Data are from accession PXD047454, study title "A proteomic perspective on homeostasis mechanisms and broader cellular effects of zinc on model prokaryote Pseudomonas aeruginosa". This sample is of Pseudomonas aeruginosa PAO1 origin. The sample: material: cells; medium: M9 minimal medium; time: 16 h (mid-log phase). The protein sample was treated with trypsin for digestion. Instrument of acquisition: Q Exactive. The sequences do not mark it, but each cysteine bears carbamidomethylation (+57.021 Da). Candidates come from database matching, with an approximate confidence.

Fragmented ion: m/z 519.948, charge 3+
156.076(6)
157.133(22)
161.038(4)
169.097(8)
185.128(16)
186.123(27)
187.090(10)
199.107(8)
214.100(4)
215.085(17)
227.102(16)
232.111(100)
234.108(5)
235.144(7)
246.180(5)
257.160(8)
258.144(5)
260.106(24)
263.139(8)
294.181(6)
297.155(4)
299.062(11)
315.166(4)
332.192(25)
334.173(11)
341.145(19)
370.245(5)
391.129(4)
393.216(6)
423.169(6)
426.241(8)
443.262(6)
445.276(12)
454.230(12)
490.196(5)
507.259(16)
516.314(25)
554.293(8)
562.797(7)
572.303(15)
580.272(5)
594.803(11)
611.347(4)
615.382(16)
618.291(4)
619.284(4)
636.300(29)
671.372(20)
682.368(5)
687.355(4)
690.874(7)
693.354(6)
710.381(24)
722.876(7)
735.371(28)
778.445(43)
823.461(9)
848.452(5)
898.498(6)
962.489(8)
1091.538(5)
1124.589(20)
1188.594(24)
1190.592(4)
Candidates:
1. IAGKPENIVENM(ox)VK [0.99]
PTMs: oxidation on M12; Chemical formula: C67H116N18O22S; Theoretical neutral mass: 1556.8232 Da; Protein: Elongation factor Ts (tsf, O82851); Position in protein: 208-221; Order taken from the database: G3-K4, V13-K14
Marked peaks:
246.180,y2
393.216,y3
507.259,y4
636.300,y5
735.371,y6
848.452,y7
962.489,y8
1091.538,y9
1188.594,y10
594.803,y10^2+
687.355,y12^2+
722.876,y13^2+
185.128,b2
370.245,b4
710.381,b7
823.461,b8
443.262,y4-CH4SO
572.303,y5-CH4SO
618.291,y5-H2O
671.372,y6-CH4SO
898.498,y8-CH4SO
1124.589,y10-CH4SO
562.797,y10-CH4SO^2+
690.874,y13-CH4SO^2+
693.354,b7-NH3
157.133,a2
257.160,AGK internal
341.145,PEN internal
391.129,ENM(ox) internal
454.230,PENI internal
490.196,VENM(ox) internal
Further peaks fit a co-eluting peptide: CVYVAIGQK [z=2] - b2 260.106, y3 332.192, b3 423.169, y4 445.276, y5 516.314, y6 615.382, y7 778.445